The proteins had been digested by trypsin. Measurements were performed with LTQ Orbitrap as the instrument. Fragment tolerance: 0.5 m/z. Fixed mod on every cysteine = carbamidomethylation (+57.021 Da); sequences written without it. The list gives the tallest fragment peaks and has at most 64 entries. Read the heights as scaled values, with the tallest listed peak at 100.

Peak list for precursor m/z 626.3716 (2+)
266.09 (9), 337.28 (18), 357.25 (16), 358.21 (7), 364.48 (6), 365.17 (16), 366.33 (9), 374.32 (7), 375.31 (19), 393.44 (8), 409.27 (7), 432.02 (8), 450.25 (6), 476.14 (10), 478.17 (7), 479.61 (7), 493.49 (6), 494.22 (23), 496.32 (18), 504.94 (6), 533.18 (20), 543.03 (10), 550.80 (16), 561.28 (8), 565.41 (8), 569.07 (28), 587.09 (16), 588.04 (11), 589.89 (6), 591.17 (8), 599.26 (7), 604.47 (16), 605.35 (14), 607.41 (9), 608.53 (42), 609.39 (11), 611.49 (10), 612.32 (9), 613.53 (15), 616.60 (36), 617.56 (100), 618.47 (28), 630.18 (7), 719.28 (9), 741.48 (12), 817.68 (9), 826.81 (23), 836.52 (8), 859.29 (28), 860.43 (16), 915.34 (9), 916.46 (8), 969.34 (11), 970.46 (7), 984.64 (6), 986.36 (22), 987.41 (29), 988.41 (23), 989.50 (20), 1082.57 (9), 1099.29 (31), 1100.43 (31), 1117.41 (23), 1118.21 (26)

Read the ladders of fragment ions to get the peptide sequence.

The 2+ precursor at m/z 626.3716 corresponds to a neutral mass of 1250.729 Da.

y ladder as read from the C-terminus, with water plus a proton (19.018) as the base:
y2 266.09: +247.07 = possibly C(+57.02) + S (order not shown)
y3 337.28: +71.19 = A
y5 533.18: +195.90 = possibly P + V (order not shown)
y6 630.18: +97.00 = P
y8 859.29: +229.11 = possibly D + N, or K/Q + T (order not shown)
y10 1117.41: +258.12 = possibly E + E
Taking the last y ion from MH+ leaves 134.33 = a gap (residues unknown)

In the b series, reading runs from the N-terminus and begins at a proton (1.007):
b(n) 494.22: +493.21 = a gap (residues unknown)
b(n) 719.28: +225.06 = possibly K/Q + P (order not shown)
b(n) 915.34: +196.06 = possibly P + V (order not shown)
b(n) 986.36: +71.02 = A
b(n) 1099.29: +112.93 = L/I
How far from the last b ion to MH+ minus water? 134.44 = a gap (residues unknown)

Across the two ladders, b 494.22 to the complement of y 859.29: 100.77 = T
Across the two ladders, b 494.22 to the complement of y 630.18: 128.34 = K/Q

That gives {134.33}{258.12}T(K/Q)P{196.06}AL{134.44}; these steps do not settle the rest. Leu and Ile weigh the same, so both are written L.

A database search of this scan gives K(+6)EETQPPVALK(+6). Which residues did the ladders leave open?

134.33 = K(+6) (calculated 134.115)
258.12 = EE (calculated 258.085)
196.06 = PV (calculated 196.121)
134.44 = K(+6) (calculated 134.115)
Its calculated mass is 1250.727 Da, and the precursor gives 1250.729.

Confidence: 0.99
Peak labels: y2 (266.09); y3 (337.28); a3 (365.17); b4-H2O (476.14); b4 (494.22); y5 (533.18); p-H2O++ (617.56); y6 (630.18); b6 (719.28); y8 (859.29); y8 iso1 (860.43); b8 (915.34); b9-NH3 (969.34); b9 (986.36); b10 (1099.29); y10 (1117.41)